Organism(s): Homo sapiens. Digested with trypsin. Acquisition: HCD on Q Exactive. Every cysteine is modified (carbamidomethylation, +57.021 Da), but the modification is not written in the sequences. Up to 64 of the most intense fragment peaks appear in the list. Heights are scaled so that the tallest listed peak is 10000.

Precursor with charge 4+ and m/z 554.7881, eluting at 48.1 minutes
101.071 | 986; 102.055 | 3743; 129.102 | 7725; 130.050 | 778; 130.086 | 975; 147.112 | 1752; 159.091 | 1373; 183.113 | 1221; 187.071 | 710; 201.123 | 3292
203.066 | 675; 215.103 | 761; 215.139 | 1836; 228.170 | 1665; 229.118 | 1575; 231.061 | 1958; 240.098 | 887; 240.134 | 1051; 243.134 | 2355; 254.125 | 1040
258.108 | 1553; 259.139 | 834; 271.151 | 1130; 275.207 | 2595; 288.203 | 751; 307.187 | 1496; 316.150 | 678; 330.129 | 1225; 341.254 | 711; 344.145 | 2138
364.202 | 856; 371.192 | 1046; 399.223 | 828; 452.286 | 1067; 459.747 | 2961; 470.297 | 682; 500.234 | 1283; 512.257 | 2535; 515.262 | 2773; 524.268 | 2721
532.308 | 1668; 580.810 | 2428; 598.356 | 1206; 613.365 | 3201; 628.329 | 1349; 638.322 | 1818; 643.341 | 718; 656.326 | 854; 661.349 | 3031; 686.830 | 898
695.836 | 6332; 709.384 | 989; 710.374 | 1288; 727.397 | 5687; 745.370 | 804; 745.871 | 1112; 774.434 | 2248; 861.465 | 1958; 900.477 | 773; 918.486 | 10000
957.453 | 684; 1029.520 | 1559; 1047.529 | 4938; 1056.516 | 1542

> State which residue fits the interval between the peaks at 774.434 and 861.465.
The match is serine (S): gap 87.031, residue mass 87.032.

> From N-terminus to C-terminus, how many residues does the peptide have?
Residues: 19.

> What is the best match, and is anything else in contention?
VKLEQQ[Deamidated]VDDLEGSLEQEKK
Reliability: 95%

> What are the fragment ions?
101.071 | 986 imm(Q); 102.055 | 3743 imm(E); 129.102 | 7725 y1-H2O; 130.050 | 778 ?; 130.086 | 975 y1-NH3; 147.112 | 1752 y1; 159.091 | 1373 ?; 183.113 | 1221 internal SL-H2O; 187.071 | 710 internal EG; 201.123 | 3292 internal SL
203.066 | 675 internal DD-CO; 215.103 | 761 internal VD; 215.139 | 1836 internal LE-CO; 228.170 | 1665 b2; 229.118 | 1575 internal Q[Deamidated]V; 231.061 | 1958 internal DD; 240.098 | 887 internal EQ-H2O; 240.134 | 1051 ?; 243.134 | 2355 internal LE; 254.125 | 1040 ?
258.108 | 1553 internal EQ; 259.139 | 834 ?; 271.151 | 1130 ?; 275.207 | 2595 y2; 288.203 | 751 ?; 307.187 | 1496 ?; 316.150 | 678 ?; 330.129 | 1225 internal VDD; 341.254 | 711 b3; 344.145 | 2138 internal Q[Deamidated]VD
364.202 | 856 b6++; 371.192 | 1046 internal LEQ; 399.223 | 828 ?; 452.286 | 1067 b4-H2O; 459.747 | 2961 y8++; 470.297 | 682 b4; 500.234 | 1283 internal LEQQ[Deamidated]; 512.257 | 2535 ?; 515.262 | 2773 y9-H2O++; 524.268 | 2721 y9++
532.308 | 1668 y4; 580.810 | 2428 y10++; 598.356 | 1206 b5; 613.365 | 3201 ?; 628.329 | 1349 ?; 638.322 | 1818 y11++; 643.341 | 718 y5-H2O; 656.326 | 854 ?; 661.349 | 3031 y5; 686.830 | 898 y12-H2O++
695.836 | 6332 y12++; 709.384 | 989 b6-H2O; 710.374 | 1288 b6-NH3; 727.397 | 5687 b6; 745.370 | 804 y13++; 745.871 | 1112 y13++ 13C; 774.434 | 2248 y6; 861.465 | 1958 y7; 900.477 | 773 y8-H2O; 918.486 | 10000 y8
957.453 | 684 ?; 1029.520 | 1559 y9-H2O; 1047.529 | 4938 y9; 1056.516 | 1542 b9

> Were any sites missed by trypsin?
The chain stayed uncut after K2 and K18, which makes 2.